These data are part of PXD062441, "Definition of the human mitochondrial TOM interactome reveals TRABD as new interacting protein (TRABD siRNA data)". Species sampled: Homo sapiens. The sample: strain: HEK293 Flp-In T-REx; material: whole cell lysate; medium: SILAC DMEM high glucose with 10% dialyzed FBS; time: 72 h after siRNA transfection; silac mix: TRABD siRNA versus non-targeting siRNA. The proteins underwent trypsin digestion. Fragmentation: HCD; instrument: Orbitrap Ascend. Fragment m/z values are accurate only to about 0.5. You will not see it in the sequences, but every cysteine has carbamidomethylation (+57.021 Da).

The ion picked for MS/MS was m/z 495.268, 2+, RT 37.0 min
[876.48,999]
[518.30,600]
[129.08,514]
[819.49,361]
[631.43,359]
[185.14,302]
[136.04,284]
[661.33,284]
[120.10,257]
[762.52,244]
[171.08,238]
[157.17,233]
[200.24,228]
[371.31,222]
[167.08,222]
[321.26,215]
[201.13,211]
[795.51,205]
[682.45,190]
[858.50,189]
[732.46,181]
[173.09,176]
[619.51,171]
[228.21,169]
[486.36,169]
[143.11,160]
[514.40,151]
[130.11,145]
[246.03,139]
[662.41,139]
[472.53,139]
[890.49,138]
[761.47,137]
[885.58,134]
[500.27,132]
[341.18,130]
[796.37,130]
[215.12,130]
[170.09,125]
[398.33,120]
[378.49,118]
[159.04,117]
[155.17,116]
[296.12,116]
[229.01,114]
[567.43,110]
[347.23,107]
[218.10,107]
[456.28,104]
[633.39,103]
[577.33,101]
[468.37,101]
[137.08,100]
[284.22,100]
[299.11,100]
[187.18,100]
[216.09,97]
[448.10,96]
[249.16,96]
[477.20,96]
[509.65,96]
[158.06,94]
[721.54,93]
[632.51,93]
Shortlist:
* IGSTIFGER(+10.01): firm
PTMs: a heavy SILAC label on R9
Calculated mass: 988.5217 Da
Matched intensity: 36%
From protein: Pyridoxal phosphate homeostasis protein (PLPBP, O94903)
Protein positions: 242-250
Organism: Homo sapiens
Neutral mass: 988.521 Da
Residues the ladder does not order: G7-E8
Labelled peaks: 185.14 (y1); 371.31 (y3); 518.30 (y4); 631.43 (y5); 732.46 (y6); 819.49 (y7); 876.48 (y8); 171.08 (b2); 500.27 (y4-H2O); 858.50 (y8-H2O); 143.11 (a2); 486.36 (p-H2O++); 120.10 (immonium F); 632.51 (y5 M+1)